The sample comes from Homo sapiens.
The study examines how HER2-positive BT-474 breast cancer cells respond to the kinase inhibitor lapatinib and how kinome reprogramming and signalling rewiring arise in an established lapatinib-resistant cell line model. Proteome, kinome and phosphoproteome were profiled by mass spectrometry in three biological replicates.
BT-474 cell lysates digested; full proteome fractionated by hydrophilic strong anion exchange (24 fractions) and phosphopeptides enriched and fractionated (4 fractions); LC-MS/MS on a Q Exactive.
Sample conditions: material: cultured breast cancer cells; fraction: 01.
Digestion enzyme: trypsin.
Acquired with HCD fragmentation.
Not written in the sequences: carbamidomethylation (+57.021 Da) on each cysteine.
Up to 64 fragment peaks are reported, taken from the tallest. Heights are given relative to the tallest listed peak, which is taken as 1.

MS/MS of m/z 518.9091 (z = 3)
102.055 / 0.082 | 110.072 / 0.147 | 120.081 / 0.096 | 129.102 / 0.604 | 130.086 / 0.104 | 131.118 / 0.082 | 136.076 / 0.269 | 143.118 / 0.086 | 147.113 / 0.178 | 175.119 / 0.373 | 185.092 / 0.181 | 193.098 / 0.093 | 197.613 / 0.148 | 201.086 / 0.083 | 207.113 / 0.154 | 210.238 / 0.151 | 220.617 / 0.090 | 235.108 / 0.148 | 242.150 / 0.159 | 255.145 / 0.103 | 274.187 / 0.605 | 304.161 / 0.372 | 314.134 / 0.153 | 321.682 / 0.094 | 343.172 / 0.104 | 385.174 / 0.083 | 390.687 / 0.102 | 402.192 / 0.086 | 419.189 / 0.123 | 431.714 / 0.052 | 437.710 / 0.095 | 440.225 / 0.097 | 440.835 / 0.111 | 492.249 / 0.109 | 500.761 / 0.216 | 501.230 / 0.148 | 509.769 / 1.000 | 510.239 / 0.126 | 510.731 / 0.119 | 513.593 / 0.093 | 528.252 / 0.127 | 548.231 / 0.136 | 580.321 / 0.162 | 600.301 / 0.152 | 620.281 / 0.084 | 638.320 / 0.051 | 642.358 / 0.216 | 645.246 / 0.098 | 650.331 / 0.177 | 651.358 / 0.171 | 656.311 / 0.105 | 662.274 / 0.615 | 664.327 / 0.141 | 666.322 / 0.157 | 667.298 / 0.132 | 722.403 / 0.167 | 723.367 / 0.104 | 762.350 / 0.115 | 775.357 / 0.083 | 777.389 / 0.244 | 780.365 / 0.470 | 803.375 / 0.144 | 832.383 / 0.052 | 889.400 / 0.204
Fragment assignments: y1 (175.119); y2 (304.161); y3 (419.189); y4 (548.231); y5 (662.274); y6 (775.357); y7 (832.383); y8 (889.400); b3 (343.172); b4 (440.225); b4(2+) (220.617); b6 (666.322); b8 (780.365); b8(2+) (390.687); y5-NH3 (645.246); b8-H2O (762.350); a1 (102.055)
Proposed peptide: ERGPPEGGLNEDER, 99%
Mass error: -1.0 ppm
Matched intensity: 29%
Protein's organism: Homo sapiens
Precursor neutral mass: 1553.705 Da
Stretches of unproven order: E1-G3, P5-E6